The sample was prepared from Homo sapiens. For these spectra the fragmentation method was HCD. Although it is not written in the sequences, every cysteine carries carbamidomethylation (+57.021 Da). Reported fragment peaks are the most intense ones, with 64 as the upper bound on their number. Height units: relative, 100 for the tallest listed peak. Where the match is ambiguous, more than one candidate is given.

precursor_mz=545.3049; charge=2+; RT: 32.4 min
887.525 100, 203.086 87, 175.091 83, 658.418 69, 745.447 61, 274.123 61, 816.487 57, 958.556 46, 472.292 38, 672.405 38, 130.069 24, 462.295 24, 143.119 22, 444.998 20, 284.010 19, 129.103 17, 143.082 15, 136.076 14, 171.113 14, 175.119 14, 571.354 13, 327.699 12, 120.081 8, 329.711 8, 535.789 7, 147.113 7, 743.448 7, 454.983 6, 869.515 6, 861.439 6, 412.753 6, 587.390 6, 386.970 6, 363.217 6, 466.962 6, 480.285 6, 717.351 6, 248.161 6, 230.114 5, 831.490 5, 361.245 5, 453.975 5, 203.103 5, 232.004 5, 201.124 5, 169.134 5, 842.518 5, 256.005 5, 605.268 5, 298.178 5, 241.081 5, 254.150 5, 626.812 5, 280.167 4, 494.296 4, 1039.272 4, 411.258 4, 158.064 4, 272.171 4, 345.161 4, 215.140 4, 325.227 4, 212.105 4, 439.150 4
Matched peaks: 887.525 = y9, 203.086 = b2, 175.091 = a2, 658.418 = y6, 745.447 = y7, 274.123 = b3, 816.487 = y8, 958.556 = y10, 462.295 = y4, 129.103 = y1-H2O, 143.082 = int(AA), 329.711 = y6(2+), 147.113 = y1, 869.515 = y9-H2O, 248.161 = y2, 230.114 = int(AAS), 361.245 = y3, 201.124 = int(VT), 298.178 = int(PVT), 280.167 = int(PVT-H2O), 411.258 = int(PVTL), 345.161 = b4, 215.140 = int(TL), 212.105 = int(AAS-H2O)
Peptide call: MAAASPVTLTK [0.99]
Modifications: none
Elemental formula: C47H84N12O15S
Calculated monoisotopic mass: 1088.5900 Da
Error: +4.8 ppm
Share of listed intensity explained: 64%
Backbone bonds with an ion: 9 of 10
From protein: Uncharacterized protein C11orf24 (C11orf24, Q96F05)
Residues: 57-67
Species: Homo sapiens
Observed mass: 1088.595 Da